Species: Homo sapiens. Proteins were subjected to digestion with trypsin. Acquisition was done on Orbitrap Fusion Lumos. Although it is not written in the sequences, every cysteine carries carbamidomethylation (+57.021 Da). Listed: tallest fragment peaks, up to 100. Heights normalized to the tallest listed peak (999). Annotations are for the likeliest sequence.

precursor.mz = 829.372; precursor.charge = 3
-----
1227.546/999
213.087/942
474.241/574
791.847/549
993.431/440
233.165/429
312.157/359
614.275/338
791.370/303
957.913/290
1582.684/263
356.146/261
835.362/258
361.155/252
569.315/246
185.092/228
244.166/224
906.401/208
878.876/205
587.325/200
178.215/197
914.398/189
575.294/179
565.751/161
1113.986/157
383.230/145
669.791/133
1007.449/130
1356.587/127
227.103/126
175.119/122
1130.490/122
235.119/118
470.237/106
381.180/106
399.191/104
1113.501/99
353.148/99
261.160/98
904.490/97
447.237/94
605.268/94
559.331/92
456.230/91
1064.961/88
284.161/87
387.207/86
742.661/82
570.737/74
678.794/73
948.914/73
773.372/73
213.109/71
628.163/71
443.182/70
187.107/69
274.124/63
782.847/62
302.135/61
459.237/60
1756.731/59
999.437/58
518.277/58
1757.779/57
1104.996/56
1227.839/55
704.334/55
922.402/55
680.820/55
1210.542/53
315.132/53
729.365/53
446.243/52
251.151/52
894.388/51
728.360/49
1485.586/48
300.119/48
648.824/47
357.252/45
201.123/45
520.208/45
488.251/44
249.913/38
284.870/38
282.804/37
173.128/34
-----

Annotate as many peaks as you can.
175.119 (y1), 185.092 (SP internal), 187.107 (VS internal), 213.087 (PD internal), 227.103 (PE internal), 233.165 (a2), 235.119 (PH internal), 261.160 (b2), 302.135 (DVS internal), 312.157 (PDV internal), 315.132 (EGAG internal), 356.146 (PEE internal), 399.191 (PDVS internal), 443.182 (SPEE internal), 447.237 (y5), 518.277 (y6), 565.751 (y12++), 575.294 (y7), 605.268 (y13-H2O++), 614.275 (y13++), 669.791 (y14-H2O++), 678.794 (y14++), 704.334 (y8), 742.661 (y23+++), 782.847 (y16-H2O++), 791.370 (y9), 791.847 (y16++), 835.362 (y17++), 878.876 (y18++), 906.401 (y10), 914.398 (y19++), 948.914 (y20-H2O++), 957.913 (y20++), 993.431 (y11), 1007.449 (y21++), 1064.961 (y22++), 1130.490 (y12), 1227.546 (y13), 1356.587 (y14), 1582.684 (y16)

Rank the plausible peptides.
FLPDVSASSPEEPHSDSEGAGSGAR 99%